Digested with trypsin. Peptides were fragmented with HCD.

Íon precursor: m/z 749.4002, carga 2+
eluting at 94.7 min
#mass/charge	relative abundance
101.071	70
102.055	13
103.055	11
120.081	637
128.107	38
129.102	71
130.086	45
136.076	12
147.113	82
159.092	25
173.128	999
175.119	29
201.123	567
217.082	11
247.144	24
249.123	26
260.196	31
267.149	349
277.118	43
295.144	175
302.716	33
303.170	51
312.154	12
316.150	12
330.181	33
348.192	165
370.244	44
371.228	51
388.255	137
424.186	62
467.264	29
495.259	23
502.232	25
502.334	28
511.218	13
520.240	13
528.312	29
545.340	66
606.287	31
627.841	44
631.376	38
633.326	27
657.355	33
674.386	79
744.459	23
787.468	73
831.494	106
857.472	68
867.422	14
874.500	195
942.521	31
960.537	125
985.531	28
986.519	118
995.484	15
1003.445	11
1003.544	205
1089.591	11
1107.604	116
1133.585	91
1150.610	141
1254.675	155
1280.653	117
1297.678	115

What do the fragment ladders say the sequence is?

Precursor record: m/z 749.4002 | charge 2+ | neutral mass 1496.786 Da.

From a start of water plus a proton (19.018), the y ions read from the C-terminal end:
y1 147.113: +128.095 = K
y2 260.196: +113.083 = L/I
y4 545.340: +285.144 = possibly E + R, or V + W (order not shown)
y5 674.386: +129.046 = E
y6 787.468: +113.082 = L/I
y7 874.500: +87.032 = S
y8 1003.544: +129.044 = E
y9 1150.610: +147.066 = F
y10 1297.678: +147.068 = F
How far from the last y ion to MH+? 200.12 = possibly L/I + S, or T + V (order not shown)

b series, read from the N-terminus, starting from a proton (1.007):
b2 201.123: +200.116 = possibly L/I + S, or T + V (order not shown)
b3 348.192: +147.069 = F
b4 495.259: +147.067 = F

Partial sequence: [200.116 Da]FFESLE[285.144 Da]LK. Mass does not tell L from I, so L stands for either.

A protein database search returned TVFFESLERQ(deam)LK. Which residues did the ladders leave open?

200.116 Da is TV, whose residues add up to 200.116.
285.144 Da is RQ(deam), whose residues add up to 285.144.
Total: 1496.787 Da calculated, 1496.786 Da from the precursor.

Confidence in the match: 85%
Close rivals: TVFFESLER(cit)QLK (15%)
Fragment annotation (top candidate): 102.055 = imm(E) | 120.081 = imm(F) | 129.102 = y1-H2O | 130.086 = y1-NH3 | 147.113 = y1 | 173.128 = a2 | 201.123 = b2 | 217.082 = internal ES | 247.144 = internal VF | 249.123 = internal FE-CO | 260.196 = y2 | 267.149 = internal FF-CO | 277.118 = internal FE | 295.144 = internal FF | 330.181 = b3-H2O | 348.192 = b3 | 371.228 = y3-H2O | 424.186 = internal FFE | 467.264 = a4 | 495.259 = b4 | 511.218 = internal FFES | 528.312 = y4-NH3 | 545.340 = y4 | 606.287 = b5-H2O | 657.355 = y5-NH3 | 674.386 = y5 | 787.468 = y6 | 857.472 = y7-NH3 | 874.500 = y7 | 985.531 = y8-H2O | 986.519 = y8-NH3 | 1003.544 = y8 | 1133.585 = y9-NH3 | 1150.610 = y9 | 1280.653 = y10-NH3 | 1297.678 = y10